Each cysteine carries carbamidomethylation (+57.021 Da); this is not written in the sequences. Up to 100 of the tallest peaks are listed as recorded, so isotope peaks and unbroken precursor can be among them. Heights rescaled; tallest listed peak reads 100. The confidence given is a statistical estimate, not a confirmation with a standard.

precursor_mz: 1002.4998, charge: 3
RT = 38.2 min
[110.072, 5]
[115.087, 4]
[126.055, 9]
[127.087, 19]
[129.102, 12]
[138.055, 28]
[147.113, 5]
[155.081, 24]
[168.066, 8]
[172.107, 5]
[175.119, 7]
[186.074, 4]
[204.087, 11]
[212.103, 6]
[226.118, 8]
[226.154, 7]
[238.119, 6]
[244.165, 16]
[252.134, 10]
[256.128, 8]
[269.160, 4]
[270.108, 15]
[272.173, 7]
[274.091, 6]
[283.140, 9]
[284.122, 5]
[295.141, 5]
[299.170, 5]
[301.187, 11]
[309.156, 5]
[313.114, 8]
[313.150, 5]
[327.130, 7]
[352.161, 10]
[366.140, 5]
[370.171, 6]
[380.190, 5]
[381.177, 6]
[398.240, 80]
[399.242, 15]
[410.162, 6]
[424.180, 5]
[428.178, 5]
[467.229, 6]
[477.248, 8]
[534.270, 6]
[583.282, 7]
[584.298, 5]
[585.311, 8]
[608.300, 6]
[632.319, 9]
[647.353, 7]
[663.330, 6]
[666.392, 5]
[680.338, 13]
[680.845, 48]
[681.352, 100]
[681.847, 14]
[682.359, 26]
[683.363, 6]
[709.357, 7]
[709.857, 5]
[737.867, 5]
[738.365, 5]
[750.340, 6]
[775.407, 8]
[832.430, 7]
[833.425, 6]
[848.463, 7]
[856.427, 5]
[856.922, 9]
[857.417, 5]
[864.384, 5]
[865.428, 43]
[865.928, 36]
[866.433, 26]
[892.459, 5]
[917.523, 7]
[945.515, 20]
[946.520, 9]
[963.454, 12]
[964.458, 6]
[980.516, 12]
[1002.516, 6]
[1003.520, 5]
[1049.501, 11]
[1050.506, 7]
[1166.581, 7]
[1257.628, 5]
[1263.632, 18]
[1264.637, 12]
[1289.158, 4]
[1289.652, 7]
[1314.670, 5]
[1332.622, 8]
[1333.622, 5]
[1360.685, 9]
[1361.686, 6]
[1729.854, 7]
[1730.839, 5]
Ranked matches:
#1 GDTGPPGPQGLQGLPGTGGPPGENGKPGEPGPK via the M+1 peak [strong]
Formula: C129H202N38O45; Monoisotopic mass: 3003.4686 Da; Intensity explained: 68%; Residues whose order the peaks leave open: G1-P5, P6-G10, L11-L14, P15-T17, G22-E23, N24-K26, G28-E29
Identified fragments:
127.087	internal-GP-CO
129.102	y1-H2O
147.113	y1
155.081	internal-GP
212.103	internal-GGP
226.118	internal-PQ
226.154	y2-H2O
238.119	internal-TGP-H2O
244.165	y2
252.134	internal-GPP
256.128	internal-TGP
283.140	internal-GPQ
284.122	internal-PGE
299.170	internal-QGL
301.187	y3
309.156	internal-GPPG
313.114	b4-H2O
313.150	internal-PGTG
370.171	internal-PGTGG
380.190	internal-PGPQ
381.177	internal-PPGE
398.240	y4
399.242	y4 M+1
410.162	b5-H2O
428.178	b5
477.248	internal-PPGPQ
534.270	internal-PPGPQG
583.282	internal-PGENGK
584.298	y6
632.319	y13^2
680.845	y14^2
681.352	y7
682.359	y7 M+1
683.363	y7 M+2
709.357	y15^2
709.857	y15^2 M+1
737.867	y16^2
738.365	y16^2 M+1
848.463	y9-H2O
856.427	y19-H2O^2
856.922	y19-NH3^2
857.417	y19-NH3^2 M+1
864.384	b10
865.428	y19^2
865.928	y19^2 M+1
866.433	y19^2 M+2
980.516	y10
1166.581	y12
1257.628	b14-H2O
1263.632	y13
1264.637	y13 M+1
1289.158	y28^2
1289.652	y28^2 M+1
1360.685	y14
1361.686	y14 M+1
1729.854	y19

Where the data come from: Sample: Homo sapiens. Proteolysis was carried out with trypsin. MS/MS fragmentation: HCD.